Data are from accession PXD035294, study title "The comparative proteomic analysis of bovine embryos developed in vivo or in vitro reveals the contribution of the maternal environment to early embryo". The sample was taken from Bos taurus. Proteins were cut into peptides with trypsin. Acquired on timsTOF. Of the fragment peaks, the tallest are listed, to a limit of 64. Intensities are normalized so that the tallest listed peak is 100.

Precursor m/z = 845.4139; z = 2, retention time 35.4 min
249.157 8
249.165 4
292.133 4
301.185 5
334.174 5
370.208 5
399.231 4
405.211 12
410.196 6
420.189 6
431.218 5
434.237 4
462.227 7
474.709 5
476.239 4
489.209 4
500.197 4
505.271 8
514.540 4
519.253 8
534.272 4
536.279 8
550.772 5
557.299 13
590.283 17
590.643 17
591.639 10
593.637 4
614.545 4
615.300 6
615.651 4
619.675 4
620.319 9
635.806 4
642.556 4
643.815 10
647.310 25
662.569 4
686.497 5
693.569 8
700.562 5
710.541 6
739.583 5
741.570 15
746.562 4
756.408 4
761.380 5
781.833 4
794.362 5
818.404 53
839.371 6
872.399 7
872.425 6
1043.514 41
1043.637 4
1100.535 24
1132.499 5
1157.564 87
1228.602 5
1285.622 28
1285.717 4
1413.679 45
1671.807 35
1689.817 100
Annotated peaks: y3 (301.185) | y6 (557.299) | y8 (761.380) | y9 (818.404) | y12 (1043.514) | y13 (1100.535) | y13++ (550.772) | y14 (1157.564) | y15 (1228.602) | y16 (1285.622) | y17 (1413.679) | b3 (405.211) | b4 (462.227) | b6 (590.283) | b7 (647.310) | b10 (872.425) | a2 (249.157) | a4 (434.237) | precursor (1689.817)
Interpretation: LYQGAGGPGAGGFGAQGPK
Estimated confidence: 99%
Matched intensity: 63%; Cleavages seen: 10 of 18; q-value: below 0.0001; Precursor neutral mass: 1688.813 Da; Residues the ladder does not order: L1-Y2, P8-A10, G12-F13, G14-Q16, G17-K19